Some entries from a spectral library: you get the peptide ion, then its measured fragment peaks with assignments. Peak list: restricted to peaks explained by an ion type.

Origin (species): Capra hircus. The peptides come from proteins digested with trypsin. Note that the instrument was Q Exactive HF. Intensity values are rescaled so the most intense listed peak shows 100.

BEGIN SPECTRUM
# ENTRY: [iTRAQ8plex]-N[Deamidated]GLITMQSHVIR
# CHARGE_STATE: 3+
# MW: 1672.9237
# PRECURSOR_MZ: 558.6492
Mass  intensity  assignment
101.072  19  immonium Q
104.053  30  immonium M
110.071  48  immonium H
175.120  36  y(1)
209.140  8  internal HV-28
215.138  7  internal IT
225.100  15  internal SH
237.135  10  internal HV
262.668  10  y(4)^2
288.204  15  y(2)
324.167  14  internal SHV
361.702  8  y(6)-17^2
387.272  11  y(3)
420.234  46  b(1)
477.256  83  b(2)
507.310  8  y(4)-17
524.326  15  y(4)
562.348  52  a(3)
590.340  100  b(3)
611.365  40  y(5)
703.424  23  b(4)
722.399  14  y(6)-17
739.421  40  y(6)
786.457  12  b(5)-18
804.479  13  b(5)
870.459  34  y(7)
971.517  46  y(8)
END SPECTRUM
Certainty: very strong, 99%

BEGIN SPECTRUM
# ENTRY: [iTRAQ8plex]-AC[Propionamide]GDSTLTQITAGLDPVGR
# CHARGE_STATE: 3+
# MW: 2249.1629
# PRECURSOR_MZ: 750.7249
Mass  intensity  assignment
101.071  14  immonium Q
112.087  4  immonium R-17
158.092  4  y(1)-17
175.119  13  y(1)
215.115  4  y(2)-17
230.113  14  internal TAG
232.140  6  y(2)
357.175  4  internal AGLD
376.244  32  b(1)
411.237  10  y(4)-17
428.261  100  y(4)
543.287  5  y(5)
550.301  13  b(2)
607.312  3  b(3)
722.334  20  b(4)
784.436  10  y(8)
791.360  4  b(5)-18
809.373  10  b(5)
882.430  4  a(6)
885.477  18  y(9)
892.408  22  b(6)-18
910.419  18  b(6)
998.560  6  y(10)
1005.502  5  b(7)-18
1023.503  6  b(7)
1024.510  7  b(7) 13C
1106.551  5  b(8)-18
1126.601  3  y(11)
END SPECTRUM
Certainty: strong, 90%

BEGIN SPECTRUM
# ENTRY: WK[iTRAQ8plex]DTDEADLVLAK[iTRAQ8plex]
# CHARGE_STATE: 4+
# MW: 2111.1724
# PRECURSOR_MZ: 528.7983
Mass  intensity  assignment
102.055  14  immonium E
159.091  85  immonium W
305.209  31  intact tag
316.114  16  internal DEA
346.122  6  internal TDE
418.230  6  b(4)^2
451.314  100  y(1)
461.152  7  internal DTDE
467.234  15  b(5)-17^2
475.749  7  b(5)^2
505.327  7  y(2)-17
522.352  95  y(2)
531.256  7  b(6)-18^2
531.759  8  b(6)-18^2 13C
540.268  10  b(6)^2
566.783  7  b(7)-18^2
575.788  7  b(7)^2
602.359  17  b(2)-17
619.381  9  b(2)
624.293  6  b(8)-18^2
624.795  8  b(8)-18^2 13C
633.296  31  b(8)^2
635.435  34  y(3)
734.408  15  b(3)
950.488  17  b(5)
1079.517  18  b(6)
1265.587  19  b(8)
END SPECTRUM
Certainty: very strong, 99%

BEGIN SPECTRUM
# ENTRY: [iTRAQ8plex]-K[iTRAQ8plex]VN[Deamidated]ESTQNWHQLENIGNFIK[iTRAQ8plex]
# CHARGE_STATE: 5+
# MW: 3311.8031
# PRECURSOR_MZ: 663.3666
Mass  intensity  assignment
101.071  3  immonium Q
102.055  2  immonium E
110.071  24  immonium H
159.092  9  immonium W
266.126  6  internal HQ
282.703  4  y(2)^2
305.210  9  intact tag
369.257  21  b(1)^2
418.790  19  b(2)^2
451.315  100  y(1)
476.305  65  b(3)^2
540.820  10  b(4)^2
564.399  30  y(2)
584.340  6  b(5)^2
611.994  11  b(10)^3
634.859  4  b(6)^2
654.679  41  b(11)^3
689.888  2  b(7)-18^2
692.372  10  b(12)^3
698.895  7  b(7)^2
711.471  5  y(3)
735.387  24  b(13)^3
737.500  3  b(1)
755.914  28  b(8)^2
773.399  33  b(14)^3
811.096  4  b(15)^3
830.103  3  b(16)^3
830.431  5  b(16)^3 13C
836.572  5  b(2)
848.954  13  b(9)^2
908.488  3  b(10)-18^2
917.487  6  b(10)^2
951.610  5  b(3)
981.511  5  b(11)^2
1159.598  3  b(14)^2
END SPECTRUM
Certainty: very strong, 99%

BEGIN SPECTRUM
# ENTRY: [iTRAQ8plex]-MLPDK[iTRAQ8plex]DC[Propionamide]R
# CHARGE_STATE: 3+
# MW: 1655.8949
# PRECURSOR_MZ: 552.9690
Mass  intensity  assignment
104.053  10  immonium M
112.087  5  immonium R-17
158.093  4  y(1)-17
175.119  16  y(1)
213.088  3  internal PD
262.086  2  internal DC[Propionamide]-28
290.079  2  internal DC[Propionamide]
331.154  2  y(2)-18
332.139  9  y(2)-17
349.166  100  y(2)
408.253  9  a(1)
436.249  50  b(1)
447.163  2  y(3)-17
448.748  6  y(4)^2
464.193  4  y(3)
521.337  5  a(2)
548.331  7  internal DK[iTRAQ8plex]
549.332  14  b(2)
554.788  13  y(6)^2
611.329  3  y(7)^2
654.870  4  b(6)^2
760.410  9  internal PDK[iTRAQ8plex]D
896.481  7  y(4)
1011.517  2  y(5)
1091.537  2  y(6)-17
1108.568  14  y(6)
1221.642  5  y(7)
END SPECTRUM
Certainty: strong, 90%